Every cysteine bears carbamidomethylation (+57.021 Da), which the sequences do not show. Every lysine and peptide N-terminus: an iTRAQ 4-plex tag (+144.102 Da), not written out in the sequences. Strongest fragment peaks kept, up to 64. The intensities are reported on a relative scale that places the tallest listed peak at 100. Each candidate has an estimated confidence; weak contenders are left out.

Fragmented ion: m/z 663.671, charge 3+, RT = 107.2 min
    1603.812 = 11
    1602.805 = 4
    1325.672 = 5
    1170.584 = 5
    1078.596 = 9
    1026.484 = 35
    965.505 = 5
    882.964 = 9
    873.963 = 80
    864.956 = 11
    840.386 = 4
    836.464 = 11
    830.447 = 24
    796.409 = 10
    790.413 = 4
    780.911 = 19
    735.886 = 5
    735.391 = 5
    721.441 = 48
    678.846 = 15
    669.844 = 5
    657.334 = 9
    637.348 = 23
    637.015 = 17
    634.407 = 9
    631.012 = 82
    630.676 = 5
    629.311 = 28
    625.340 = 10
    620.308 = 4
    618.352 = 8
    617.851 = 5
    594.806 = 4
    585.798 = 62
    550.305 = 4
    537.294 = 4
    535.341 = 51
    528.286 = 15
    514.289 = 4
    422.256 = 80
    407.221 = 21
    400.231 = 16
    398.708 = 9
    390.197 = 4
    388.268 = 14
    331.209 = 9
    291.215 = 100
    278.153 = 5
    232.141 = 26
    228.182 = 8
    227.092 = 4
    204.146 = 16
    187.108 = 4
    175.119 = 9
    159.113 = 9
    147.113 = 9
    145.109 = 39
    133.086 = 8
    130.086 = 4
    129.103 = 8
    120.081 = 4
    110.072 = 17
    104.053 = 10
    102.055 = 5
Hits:
1. SVS(+79.97)QERLEDSVLMK, 99%
Molecular formula: C75[13C]6H142N21[15N]2O30PS; Theoretical neutral mass: 1987.9893 Da; Intensity explained: 67%; Bond coverage: 11 of 13; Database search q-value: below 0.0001; Protein match: Rho GTPase-activating protein 21 (Arhgap21, Q6DFV3); Location: 452-465; Organism: Mus musculus
Annotated peaks: 291.215 y1+ +K | 422.256 y2+ +M | 535.341 y3+ +L | 634.407 y4+ +V | 721.441 y5+ +S | 836.464 y6+ +D | 965.505 y7+ +E | 1078.596 y8+ +L | 617.851 y9++ +R | 232.141 b1+ +S | 331.209 b2+ +V | 780.911 y12-H3PO4++ | 830.447 y13-H3PO4++ | 400.231 b3-H3PO4+ | 528.286 b4-H3PO4+ | 657.334 b5-H3PO4+ | 407.221 b6-H3PO4++ | 1170.584 b9-H3PO4+ | 585.798 b9-H3PO4++ | 629.311 b10-H3PO4++ | 678.846 b11-H3PO4++ | 735.391 b12-H3PO4++ | 204.146 a1+ | 631.012 p-H3PO4+++ | 159.113 int. SV-CO | 187.108 int. SV | 102.055 immonium E | 104.053 immonium M | 145.109 whole tag | 735.886 b12-H3PO4++ M+1

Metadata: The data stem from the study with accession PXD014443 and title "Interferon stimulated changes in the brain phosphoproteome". Species: Mus musculus. Sample details: material: primary astrocytes; extract: singly phosphorylated peptides; fraction: 2. The protein sample was treated with trypsin for digestion. Instrument | Q Exactive.